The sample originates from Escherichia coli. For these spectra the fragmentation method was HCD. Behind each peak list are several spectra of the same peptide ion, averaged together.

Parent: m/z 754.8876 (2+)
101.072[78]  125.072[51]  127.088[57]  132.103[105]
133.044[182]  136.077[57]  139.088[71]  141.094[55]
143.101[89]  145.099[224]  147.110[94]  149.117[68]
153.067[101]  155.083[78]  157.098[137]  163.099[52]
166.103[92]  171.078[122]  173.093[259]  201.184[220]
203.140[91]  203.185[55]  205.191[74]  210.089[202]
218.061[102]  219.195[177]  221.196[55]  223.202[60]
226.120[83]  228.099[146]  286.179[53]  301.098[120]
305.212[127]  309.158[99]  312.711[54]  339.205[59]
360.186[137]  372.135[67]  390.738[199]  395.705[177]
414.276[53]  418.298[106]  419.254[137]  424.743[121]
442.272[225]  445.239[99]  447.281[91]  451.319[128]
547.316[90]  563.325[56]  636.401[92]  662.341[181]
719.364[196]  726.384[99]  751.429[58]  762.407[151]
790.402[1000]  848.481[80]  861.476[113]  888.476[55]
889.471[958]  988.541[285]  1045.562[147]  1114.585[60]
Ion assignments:
132.103  y1+
203.140  y2+
419.254  b1+
547.316  b2+
662.341  b3+
719.364  b4+
790.402  b5+
889.471  b6+
988.541  b7+
1045.562  b8+
286.179  y3-H2O+
762.407  a5+
861.476  a6+
101.072  Q immonium
133.044  C(cam) immonium
305.212  whole tag
Peptide matches:
  [iTRAQ8plex]-NQDGAVVGC[Carbamidomethyl]TAL [0.99]
Modifications: an iTRAQ 8-plex tag on the N-terminus and carbamidomethylation on C9 | Elemental formula: C55[13C]7H105N18[15N]O22S | Monoisotopic mass: 1507.7607 Da | Matched intensity: 44% | Cleavages seen: 10 of 11 | Order not shown by the fragments: C9-T10